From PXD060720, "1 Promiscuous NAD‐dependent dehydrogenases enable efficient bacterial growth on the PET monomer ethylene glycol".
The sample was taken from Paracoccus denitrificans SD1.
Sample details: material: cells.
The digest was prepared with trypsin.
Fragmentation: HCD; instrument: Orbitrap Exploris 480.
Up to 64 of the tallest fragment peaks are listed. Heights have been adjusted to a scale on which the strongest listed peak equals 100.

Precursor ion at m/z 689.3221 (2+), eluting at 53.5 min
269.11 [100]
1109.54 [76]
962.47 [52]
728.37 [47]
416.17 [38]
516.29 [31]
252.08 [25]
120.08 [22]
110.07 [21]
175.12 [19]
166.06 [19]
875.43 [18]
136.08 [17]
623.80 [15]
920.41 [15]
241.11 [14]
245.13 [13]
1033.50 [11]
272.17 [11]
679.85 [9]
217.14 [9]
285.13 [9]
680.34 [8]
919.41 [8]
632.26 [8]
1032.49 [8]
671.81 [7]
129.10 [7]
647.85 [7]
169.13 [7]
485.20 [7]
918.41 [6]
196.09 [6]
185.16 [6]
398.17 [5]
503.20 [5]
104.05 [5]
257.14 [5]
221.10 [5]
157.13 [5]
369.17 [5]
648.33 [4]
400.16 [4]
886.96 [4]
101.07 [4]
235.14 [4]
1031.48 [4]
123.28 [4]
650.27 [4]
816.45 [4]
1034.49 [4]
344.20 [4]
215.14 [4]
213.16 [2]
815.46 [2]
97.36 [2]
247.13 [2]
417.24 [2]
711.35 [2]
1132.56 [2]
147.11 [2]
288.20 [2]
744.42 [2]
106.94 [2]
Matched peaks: 104.05 [immonium M], 110.07 [immonium H], 120.08 [immonium F], 175.12 [y1], 241.11 [a2], 257.14 [int HF-CO], 269.11 [b2], 285.13 [int HF], 398.17 [b3-H2O], 416.17 [b3], 485.20 [b4-H2O], 503.20 [b4], 516.29 [y5], 623.80 [y11++], 632.26 [b5-H2O], 650.27 [b5], 711.35 [y7-NH3], 728.37 [y7], 875.43 [y8], 962.47 [y9], 1109.54 [y10]
Top hit: MHFSFPDGNAVR
Certainty: confident, 99%
Other possibilities: n/a
Elemental formula: C61H88N18O17S; Monoisotopic mass: 1376.6296 Da; Mass error: +0.1 ppm; Matched intensity: 64%; Cleavages seen: 7 of 11; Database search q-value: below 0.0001; Protein: Glycosyl transferase, WecB/TagA/CpsF family (Pden_0834, A1B0A2); Species: Paracoccus denitrificans; Measured neutral mass: 1376.630 Da